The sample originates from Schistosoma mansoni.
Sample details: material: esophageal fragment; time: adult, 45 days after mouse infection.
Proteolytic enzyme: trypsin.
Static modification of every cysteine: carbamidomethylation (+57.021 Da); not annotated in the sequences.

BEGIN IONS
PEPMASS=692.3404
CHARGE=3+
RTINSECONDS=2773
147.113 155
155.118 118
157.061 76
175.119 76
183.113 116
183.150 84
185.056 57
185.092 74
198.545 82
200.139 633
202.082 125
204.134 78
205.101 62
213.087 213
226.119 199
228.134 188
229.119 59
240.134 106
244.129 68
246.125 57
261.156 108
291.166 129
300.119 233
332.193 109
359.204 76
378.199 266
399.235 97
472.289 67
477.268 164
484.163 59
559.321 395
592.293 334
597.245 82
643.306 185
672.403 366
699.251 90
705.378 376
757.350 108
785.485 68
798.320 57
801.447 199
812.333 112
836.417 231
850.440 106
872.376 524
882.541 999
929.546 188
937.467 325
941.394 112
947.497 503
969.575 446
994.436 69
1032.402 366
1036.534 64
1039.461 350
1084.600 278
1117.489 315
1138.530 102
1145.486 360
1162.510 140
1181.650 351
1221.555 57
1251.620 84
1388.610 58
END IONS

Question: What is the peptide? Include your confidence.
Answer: NIICGHESGAVTMIDVSSGK
Reliability: fairly confident

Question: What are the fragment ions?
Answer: 147.113 y1, 200.139 a2, 204.134 y2, 228.134 b2, 291.166 y3, 378.199 y4, 477.268 y5, 484.163 int(CGHE), 592.293 y6, 705.378 y7, 836.417 y8, 937.467 y9, 1036.534 y10, 1039.461 b10, 1138.530 b11, 1251.620 y13
Likely interfering peptide: SNPDSPIISISPR/2 at m/z 691.87, with 175.119 y1, 202.082 b2, 359.204 y3, 472.289 y4, 559.321 y5, 672.403 y6, 785.485 y7, 882.541 y8, 969.575 y9, 1084.600 y10, 1181.650 y11